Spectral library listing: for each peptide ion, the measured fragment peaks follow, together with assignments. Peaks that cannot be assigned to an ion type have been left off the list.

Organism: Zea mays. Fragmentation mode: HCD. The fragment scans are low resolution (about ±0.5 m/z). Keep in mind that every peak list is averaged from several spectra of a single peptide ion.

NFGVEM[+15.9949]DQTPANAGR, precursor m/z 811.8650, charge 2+
175.12/13.5 y1
232.21/14.3 y2
234.13/28.9 a2
262.08/41.5 b2
302.16/10.0 b3-NH3
303.18/12.2 y3
319.20/41.2 b3
390.25/9.0 a4
417.29/11.3 y4
418.28/11.9 b4
568.36/9.4 y6-NH3
585.38/100.0 y6
586.35/34.6 y6 isotope
686.43/28.7 y7
687.38/9.2 y7 isotope
814.46/25.8 y8
815.54/9.2 y8 isotope
929.53/27.2 y9
930.52/13.6 y9 isotope
1076.59/11.4 y10
1205.49/25.4 y11
1206.60/17.9 b11
1361.59/11.5 y13
Certainty: confident